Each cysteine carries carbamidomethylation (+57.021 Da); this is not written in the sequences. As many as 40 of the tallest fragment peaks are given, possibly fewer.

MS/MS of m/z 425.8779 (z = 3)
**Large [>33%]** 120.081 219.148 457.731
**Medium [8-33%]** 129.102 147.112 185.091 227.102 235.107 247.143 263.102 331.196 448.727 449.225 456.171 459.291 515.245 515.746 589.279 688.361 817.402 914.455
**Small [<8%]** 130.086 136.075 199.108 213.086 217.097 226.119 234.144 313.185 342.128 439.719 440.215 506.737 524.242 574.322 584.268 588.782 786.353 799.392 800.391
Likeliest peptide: VFDPQ[+0.9840]NDKPSK
Confidence: 98%
PTMs: deamidation on Q5 | Formula: C56H86N14O20 | Theoretical neutral mass: 1274.6143 Da | Explained intensity: 90% | Protein match: Actin-related protein 2/3 complex subunit 3 (ARPC3, O15145) | Position in protein: 148-158
Interpreted peaks: y(1) at 147.112; y(2) at 234.144; y(3) at 331.196; y(4) at 459.291; y(5) at 574.322; y(6) at 688.361; y(7) at 817.402; y(8) at 914.455; y(8) 2+ at 457.731; y(9) 2+ at 515.245; y(10) 2+ at 588.782; b(2) at 247.143; y(1)-H2O at 129.102; y(1)-NH3 at 130.086; y(3)-H2O at 313.185; y(7)-H2O at 799.392; y(8)-H2O 2+ at 448.727; y(9)-NH3 2+ at 506.737; a(2) at 219.148; internal PS at 185.091; internal PQ[+0.9840]-CO at 199.108; internal DP at 213.086; internal PQ[+0.9840] at 227.102; internal FD-CO at 235.107; internal FD at 263.102; internal DPQ[+0.9840] at 342.128; internal DPQ[+0.9840]N at 456.171; internal PQ[+0.9840]NDK at 584.268; imm(F) at 120.081; y(8)-H2O 2+ M+1 at 449.225; y(9) 2+ M+1 at 515.746

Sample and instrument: This one is from Homo sapiens. Proteolysis was carried out with trypsin. Fragmentation by HCD.